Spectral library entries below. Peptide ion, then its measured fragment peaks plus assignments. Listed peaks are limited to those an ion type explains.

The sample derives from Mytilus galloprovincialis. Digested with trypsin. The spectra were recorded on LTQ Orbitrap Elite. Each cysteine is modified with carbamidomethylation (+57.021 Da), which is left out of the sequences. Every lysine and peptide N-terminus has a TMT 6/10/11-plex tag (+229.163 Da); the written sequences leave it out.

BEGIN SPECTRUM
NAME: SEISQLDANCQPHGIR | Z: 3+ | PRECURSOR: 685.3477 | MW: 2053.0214
101.07   19 "imm Q"
110.07   15 "imm H"
175.12   25 "y1"
230.17   45 "whole tag"
345.22   22 "y3"
446.25   66 "b2"
482.28   13 "y4"
531.33   16 "a3"
559.33   77 "b3"
562.31   12 "y5-NH3"
579.34   93 "y5"
628.35   45 "b4-H2O"
646.36   65 "b4"
707.40   20 "y6"
746.43   26 "a5"
756.41   18 "b5-H2O"
774.42   100 "b5"
867.42   33 "y7"
887.50   15 "b6"
981.47   18 "y8"
985.51   14 "b7-NH3"
1002.53   45 "b7"
1052.51   21 "y9"
1073.56   16 "b8"
1150.50   12 "y10-NH3"
1167.53   27 "y10"
1280.62   14 "y11"
END SPECTRUM
Confidence in the match: 99%

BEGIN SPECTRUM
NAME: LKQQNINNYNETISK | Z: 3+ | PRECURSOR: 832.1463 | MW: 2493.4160
136.08   11 "imm Y"
230.17   100 "whole tag"
343.26   12 "b1"
376.28   27 "y1"
463.31   88 "y2"
576.39   47 "y3"
677.44   75 "y4"
788.47   13 "y5-H2O"
806.48   41 "y5"
828.57   14 "b3"
903.50   17 "y6-NH3"
920.53   61 "y6"
956.63   12 "b4"
1070.67   65 "b5"
1083.58   30 "y7"
1197.62   11 "y8"
1297.80   18 "b7"
1411.83   15 "b8"
END SPECTRUM
Confidence in the match: 99%